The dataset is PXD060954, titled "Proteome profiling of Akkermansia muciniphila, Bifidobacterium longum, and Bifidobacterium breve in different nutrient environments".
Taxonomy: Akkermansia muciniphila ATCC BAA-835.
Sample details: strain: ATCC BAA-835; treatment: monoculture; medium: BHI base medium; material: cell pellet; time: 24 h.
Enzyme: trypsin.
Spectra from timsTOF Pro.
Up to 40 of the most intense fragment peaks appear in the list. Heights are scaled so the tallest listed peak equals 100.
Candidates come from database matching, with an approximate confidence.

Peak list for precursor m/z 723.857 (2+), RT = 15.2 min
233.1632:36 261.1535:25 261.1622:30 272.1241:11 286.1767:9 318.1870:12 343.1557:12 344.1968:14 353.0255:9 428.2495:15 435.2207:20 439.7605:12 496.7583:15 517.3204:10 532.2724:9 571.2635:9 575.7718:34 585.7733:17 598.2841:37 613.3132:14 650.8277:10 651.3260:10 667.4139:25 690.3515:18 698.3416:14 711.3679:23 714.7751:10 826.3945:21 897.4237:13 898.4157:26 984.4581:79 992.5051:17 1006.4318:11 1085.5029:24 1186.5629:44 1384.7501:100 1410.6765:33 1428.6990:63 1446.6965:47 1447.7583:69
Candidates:
- FLTTSADLYSSNK: 99%
PTMs: none; Elemental formula: C64H99N15O23; Theoretical neutral mass: 1445.7038 Da; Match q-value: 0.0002; Taxon: Akkermansia muciniphila; Precursor neutral mass: 1445.699 Da; Termini: one end was not made by the enzyme
Identified fragments: 233.1632 a2; 261.1535 y2; 261.1622 b2; 344.1968 b3-H2O; 435.2207 y4; 532.2724 b5-H2O; 598.2841 y5; 711.3679 y6; 826.3945 y7; 897.4237 y8; 984.4581 y9; 1085.5029 y10; 1186.5629 b11